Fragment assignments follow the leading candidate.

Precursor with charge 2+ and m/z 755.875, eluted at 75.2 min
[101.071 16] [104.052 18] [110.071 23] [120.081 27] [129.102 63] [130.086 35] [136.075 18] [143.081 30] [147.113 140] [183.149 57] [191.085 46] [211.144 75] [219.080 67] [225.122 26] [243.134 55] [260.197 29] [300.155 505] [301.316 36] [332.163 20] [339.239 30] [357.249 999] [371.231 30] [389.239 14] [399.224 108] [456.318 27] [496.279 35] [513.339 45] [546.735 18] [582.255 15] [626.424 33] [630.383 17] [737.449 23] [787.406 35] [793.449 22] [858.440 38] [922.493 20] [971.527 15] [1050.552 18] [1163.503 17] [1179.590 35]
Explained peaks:
147.113 → y1
389.239 → y3
630.383 → y5
793.449 → y6
922.493 → y7
1050.552 → y8
1179.590 → y9
219.080 → b2
332.163 → b3
129.102 → y1-H2O
130.086 → y1-NH3
371.231 → y3-H2O
191.085 → a2
101.071 → imm(Q)
104.052 → imm(M)
136.075 → imm(Y)
Proposed sequence: SMIEQEYLQIEK
Certainty: almost certain, 98%
Next best: -
PTMs: none
Chemical formula: C66H107N15O23S
Intensity explained: 20%
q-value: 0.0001
Probably mixed in: ADRDESSPYAAMLAAQDVAQR/3 at m/z 755.69, with y7 787.406, y8 858.440, y9 971.527, b11 1163.503

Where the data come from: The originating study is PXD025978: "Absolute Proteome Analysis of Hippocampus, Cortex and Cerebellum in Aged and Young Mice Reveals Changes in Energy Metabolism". The sample was prepared from Mus musculus. Sample details: strain: C57BL/10J; extract: SDS lysate, MED FASP LysC and trypsin digest. Proteins were digested with trypsin. For these measurements the instrument was Q Exactive HF and fragmentation was done by HCD.